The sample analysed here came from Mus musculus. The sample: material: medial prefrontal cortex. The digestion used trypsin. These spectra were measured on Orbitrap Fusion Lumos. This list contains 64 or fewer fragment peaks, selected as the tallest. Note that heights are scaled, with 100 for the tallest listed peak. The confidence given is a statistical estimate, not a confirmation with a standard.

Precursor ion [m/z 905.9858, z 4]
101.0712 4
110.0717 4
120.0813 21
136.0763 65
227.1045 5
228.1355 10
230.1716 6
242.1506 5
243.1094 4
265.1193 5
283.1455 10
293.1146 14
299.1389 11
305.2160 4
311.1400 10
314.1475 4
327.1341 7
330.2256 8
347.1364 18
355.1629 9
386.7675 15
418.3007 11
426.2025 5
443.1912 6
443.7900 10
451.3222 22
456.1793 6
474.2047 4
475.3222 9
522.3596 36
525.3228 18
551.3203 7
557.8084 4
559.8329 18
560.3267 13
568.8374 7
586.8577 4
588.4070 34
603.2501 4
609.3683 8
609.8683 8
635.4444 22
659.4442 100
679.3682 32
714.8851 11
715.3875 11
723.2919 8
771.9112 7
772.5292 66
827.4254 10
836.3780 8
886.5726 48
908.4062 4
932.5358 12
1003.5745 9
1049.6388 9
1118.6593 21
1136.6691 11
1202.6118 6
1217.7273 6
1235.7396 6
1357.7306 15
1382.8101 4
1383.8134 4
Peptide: (tmtpro)-LGLALNYSVFYYEIQNAPEQAC(cam)HLAK(tmtpro)
Match confidence: high
Modifications: a TMTpro tag on the N-terminus, carbamidomethylation on C22 and a TMTpro tag on K26; Chemical formula: C154[13C]14H256N36[15N]4O46S; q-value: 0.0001; Protein's organism: Mus musculus; Order taken from the database: Y11-Q15, P18-Q20, C22-H23
Peak annotations:
* 101.0712 = imm(Q)
* 110.0717 = imm(H)
* 120.0813 = imm(F)
* 136.0763 = imm(Y)
* 227.1045 = internal PE
* 228.1355 = internal LN
* 242.1506 = internal IQ
* 243.1094 = internal QN
* 265.1193 = internal YE-CO
* 283.1455 = internal FY-CO
* 293.1146 = internal YE
* 299.1389 = internal YY-CO
* 305.2160 = cleaved tag
* 311.1400 = internal FY
* 314.1475 = internal QNA
* 327.1341 = internal YY
* 355.1629 = internal PEQ
* 418.3007 = b1
* 426.2025 = internal APEQ
* 451.3222 = y1
* 456.1793 = internal YYE
* 474.2047 = internal FYY
* 475.3222 = b2
* 522.3596 = y2
* 557.8084 = y7-NH3^2
* 588.4070 = b3
* 603.2501 = internal FYYE
* 635.4444 = y3
* 659.4442 = b4
* 679.3682 = y9^2
* 714.8851 = y10^2
* 715.3875 = y10^2 13C
* 723.2919 = internal PEQAC(cam)H
* 771.9112 = y11^2
* 772.5292 = b5
* 827.4254 = y12-NH3^2
* 886.5726 = b6
* 932.5358 = y5
* 1003.5745 = y6
* 1049.6388 = b7
* 1118.6593 = b8-H2O
* 1136.6691 = b8
* 1217.7273 = b9-H2O
* 1235.7396 = b9
* 1357.7306 = y9
* 1382.8101 = b10
* 1383.8134 = b10 13C